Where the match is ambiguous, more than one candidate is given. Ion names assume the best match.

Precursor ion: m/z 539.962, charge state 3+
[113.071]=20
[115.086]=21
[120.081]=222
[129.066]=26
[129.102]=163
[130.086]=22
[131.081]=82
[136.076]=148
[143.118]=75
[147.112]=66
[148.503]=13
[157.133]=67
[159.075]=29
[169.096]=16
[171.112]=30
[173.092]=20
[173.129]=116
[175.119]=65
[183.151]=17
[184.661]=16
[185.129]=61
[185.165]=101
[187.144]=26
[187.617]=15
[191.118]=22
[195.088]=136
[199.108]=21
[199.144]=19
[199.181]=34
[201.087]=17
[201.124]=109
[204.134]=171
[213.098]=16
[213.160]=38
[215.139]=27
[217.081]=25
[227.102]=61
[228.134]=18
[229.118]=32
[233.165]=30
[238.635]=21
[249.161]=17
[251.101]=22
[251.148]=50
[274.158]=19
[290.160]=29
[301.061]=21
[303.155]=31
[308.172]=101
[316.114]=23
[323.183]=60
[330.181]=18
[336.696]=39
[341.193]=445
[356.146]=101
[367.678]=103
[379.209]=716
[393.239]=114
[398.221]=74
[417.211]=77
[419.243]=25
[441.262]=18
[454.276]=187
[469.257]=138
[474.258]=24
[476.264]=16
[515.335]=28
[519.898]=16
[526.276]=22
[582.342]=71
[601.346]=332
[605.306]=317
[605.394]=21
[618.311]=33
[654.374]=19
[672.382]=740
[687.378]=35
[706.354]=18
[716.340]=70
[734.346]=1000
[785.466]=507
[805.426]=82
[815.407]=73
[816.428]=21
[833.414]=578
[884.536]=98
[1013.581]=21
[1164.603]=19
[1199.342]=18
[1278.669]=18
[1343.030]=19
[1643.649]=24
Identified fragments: 147.112 (y1+ +K), 204.134 (y2+ +G), 341.193 (y3+ +H), 454.276 (y4+ +I), 601.346 (y5+ +F), 672.382 (y6+ +A), 336.696 (y6++), 785.466 (y7+ +L), 393.239 (y7++), 884.536 (y8+ +V), 1013.581 (y9+ +E), 195.088 (b2+ +HG), 308.172 (b3+ +L), 379.209 (b4+ +A), 476.264 (b5+ +P), 238.635 (b5++), 605.306 (b6+ +E), 303.155 (b6++), 734.346 (b7+ +E), 367.678 (b7++), 833.414 (b8+ +V), 417.211 (b8++), 1164.603 (b11+ +LAF), 129.102 (y1-H2O+), 130.086 (y1-NH3+), 323.183 (y3-H2O+), 290.160 (b3-H2O+), 716.340 (b7-H2O+), 815.407 (b8-H2O+), 706.354 (a7+), 805.426 (a8+), 143.118 (GL-CO internal), 157.133 (LA-CO internal), 169.096 (AP internal), 171.112 (GL internal), 185.129 (LA internal), 185.165 (VL-CO internal), 199.108 (PE-CO internal), 201.124 (EV-CO internal), 213.160 (VL internal), 227.102 (PE internal), 229.118 (EV internal), 251.148 (IH internal), 356.146 (PEE internal), 398.221 (FIH internal), 469.257 (AFIH internal), 120.081 (imm. F)
Best candidate: HGLAPEEVLAFIHGK (99%)
Mods: none | Formula: C75H116N20O20 | Theoretical neutral mass: 1616.8675 Da | Intensity explained: 85% | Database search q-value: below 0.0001 | Protein match: Hexitol phosphatase A (hxpA, P77625) | Organism: Escherichia coli | Measured neutral mass: 1616.864 Da | Residues whose order the peaks leave open: H1-G2

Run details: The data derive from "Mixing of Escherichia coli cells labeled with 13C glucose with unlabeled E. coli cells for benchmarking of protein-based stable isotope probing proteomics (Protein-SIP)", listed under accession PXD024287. This sample is of Escherichia coli origin. The sample: strain: K-12; material: cell pellet; medium: M9 minimal medium with glucose. Cleavage enzyme: trypsin. The fragmentation method was HCD, and the measurements were made on Q Exactive Plus.